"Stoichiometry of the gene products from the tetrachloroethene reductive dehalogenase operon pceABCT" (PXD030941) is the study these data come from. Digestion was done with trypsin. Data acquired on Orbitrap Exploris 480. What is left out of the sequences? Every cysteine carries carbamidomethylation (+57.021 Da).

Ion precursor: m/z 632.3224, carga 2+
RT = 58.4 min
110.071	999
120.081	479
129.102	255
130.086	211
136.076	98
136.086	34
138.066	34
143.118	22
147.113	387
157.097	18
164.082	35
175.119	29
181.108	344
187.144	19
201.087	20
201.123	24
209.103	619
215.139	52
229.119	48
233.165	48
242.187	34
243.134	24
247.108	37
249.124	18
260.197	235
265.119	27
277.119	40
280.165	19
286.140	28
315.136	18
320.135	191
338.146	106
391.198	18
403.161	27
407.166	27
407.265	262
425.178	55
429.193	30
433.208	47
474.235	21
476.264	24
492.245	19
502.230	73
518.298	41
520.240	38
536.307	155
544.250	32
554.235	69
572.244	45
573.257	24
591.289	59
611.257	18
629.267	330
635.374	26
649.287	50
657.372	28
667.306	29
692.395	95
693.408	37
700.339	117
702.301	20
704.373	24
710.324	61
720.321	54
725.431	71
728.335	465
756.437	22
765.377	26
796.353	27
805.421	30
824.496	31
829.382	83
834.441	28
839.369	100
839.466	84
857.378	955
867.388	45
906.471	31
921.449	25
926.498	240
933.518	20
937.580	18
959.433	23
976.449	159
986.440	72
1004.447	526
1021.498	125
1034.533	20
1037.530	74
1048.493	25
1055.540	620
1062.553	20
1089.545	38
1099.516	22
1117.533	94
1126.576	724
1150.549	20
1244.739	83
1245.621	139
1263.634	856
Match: HAESFGVEFLK
P(correct): 0.99
Next best: none in contention
Modifications: none; Chemical formula: C59H86N14O17; Calculated mass: 1262.6295 Da; Error: +0.6 ppm
Fragment annotation:
- 110.07: imm H
- 120.08: imm F
- 129.10: y1-H2O
- 130.09: y1-NH3
- 147.11: y1
- 157.10: int. GV
- 181.11: a2
- 201.09: int. AE
- 201.12: int. VE-CO
- 209.10: b2
- 229.12: int. VE
- 242.19: y2-H2O
- 249.12: int. EF-CO
- 260.20: y2
- 277.12: int. EF
- 286.14: int. GVE
- 315.14: b6^2
- 320.14: b3-H2O
- 338.15: b3
- 391.20: int. SFGV
- 407.17: b4-H2O
- 407.27: y3
- 425.18: b4
- 429.19: b8^2
- 433.21: int. FGVE
- 518.30: y4-H2O
- 536.31: y4
- 544.25: a5
- 554.24: b5-H2O
- 572.24: b5
- 611.26: b6-H2O
- 629.27: b6
- 635.37: y5
- 692.40: y6
- 700.34: a7
- 710.32: b7-H2O
- 728.34: b7
- 829.38: a8
- 839.37: b8-H2O
- 839.47: y7
- 857.38: b8
- 926.50: y8
- 976.45: a9
- 986.44: b9-H2O
- 1004.45: b9
- 1037.53: y9-H2O
- 1055.54: y9
- 1099.52: b10-H2O
- 1117.53: b10
- 1126.58: y10
- 1263.63: parent